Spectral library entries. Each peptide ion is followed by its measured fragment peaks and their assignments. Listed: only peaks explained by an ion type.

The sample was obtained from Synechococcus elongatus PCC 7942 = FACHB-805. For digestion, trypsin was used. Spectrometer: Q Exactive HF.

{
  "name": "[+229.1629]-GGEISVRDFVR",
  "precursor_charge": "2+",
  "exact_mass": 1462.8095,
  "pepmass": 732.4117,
  "Mz": [112.0874,120.0812,157.1087,158.0927,175.1192,230.1705,257.1609,274.1875,287.1922,344.2135,421.2559,439.7502,445.2618,473.2560,519.2567,522.2867,536.2834,586.3377,645.3549,673.3724,723.4063,723.8994,772.4417,861.4643,878.4926,1026.5424,1043.5693],
  "height": [165,308,73,213,999,807,48,72,59,41,440,70,60,195,60,104,105,88,58,130,187,690,62,80,114,153,161],
  "ann": ["imm(R-NH3)","imm(F)","y1-H2O","y1-NH3","y1","whole tag","y2-NH3","y2","b1","b2","y3","y7 2+","a3","b3","y4-NH3","b8 2+","y4","b4","b10 2+","b5","parent-H2O 2+","parent-NH3 2+","b6","y7-NH3","y7","b8-NH3","b8"]
}
Confidence: 99%